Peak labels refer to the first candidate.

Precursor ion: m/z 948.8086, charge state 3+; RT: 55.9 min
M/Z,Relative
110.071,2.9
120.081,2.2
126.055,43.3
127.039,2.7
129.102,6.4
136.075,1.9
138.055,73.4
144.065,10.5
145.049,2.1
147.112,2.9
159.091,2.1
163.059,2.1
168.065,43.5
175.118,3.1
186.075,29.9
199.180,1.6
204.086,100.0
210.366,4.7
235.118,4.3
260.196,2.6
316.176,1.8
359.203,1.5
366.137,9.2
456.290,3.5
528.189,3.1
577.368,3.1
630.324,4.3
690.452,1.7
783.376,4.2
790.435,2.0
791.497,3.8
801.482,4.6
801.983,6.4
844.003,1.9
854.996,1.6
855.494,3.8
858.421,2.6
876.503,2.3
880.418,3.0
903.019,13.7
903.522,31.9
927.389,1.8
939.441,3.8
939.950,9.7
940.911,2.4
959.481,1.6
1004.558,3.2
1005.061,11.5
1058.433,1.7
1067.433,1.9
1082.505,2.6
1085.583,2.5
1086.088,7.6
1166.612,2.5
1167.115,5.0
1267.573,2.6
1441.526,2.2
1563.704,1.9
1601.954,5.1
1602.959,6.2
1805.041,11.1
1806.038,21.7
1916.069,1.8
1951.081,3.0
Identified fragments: immonium F = 120.081; y1-H2O+ = 129.102; oxonium HexNAc fragment = 138.055; oxonium HexNAc fragment = 144.065; y1+ = 147.112; oxonium HexNAc-2H2O = 168.065; oxonium HexNAc-H2O = 186.075; a2+ = 199.180; oxonium HexNAc = 204.086; y2+ = 260.196; oxonium HexHexNAc = 366.137; oxonium Hex2HexNAc = 528.189; y5+ = 577.368; y6+ = 690.452; y7+ = 791.497; Y0++ = 801.482; Y0++ 13C = 801.983; Y1++ = 903.019; Y1++ 13C = 903.522; Y2++ = 1004.558; Y2++ 13C = 1005.061; Y3++ = 1085.583; Y3++ 13C = 1086.088; Y4++ = 1166.612; Y4++ 13C = 1167.115; Y0+ = 1601.954; Y0+ 13C = 1602.959; Y1+ = 1805.041; Y1+ 13C = 1806.038; Y1+Fuc+ = 1951.081
Candidates:
- LLKDQN[Glycan:HexNAc3Hex3Fuc1]VTLGFILK via the M+1 peak 90%
Molecular formula: C123H207N21O54 | Theoretical neutral mass: 2842.4097 Da | Intensity explained: 76% | Protein: Complement C1q subcomponent subunit B-like isoform X1 (LOC116299674, A0A6P8IDG2) | Residues: 35-48 | Precursor neutral mass: 2843.404 Da (M+1 peak)

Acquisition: Sampled organism(s): Actinia fragacea. Digested with trypsin. Mass spectrometer: Q Exactive HF.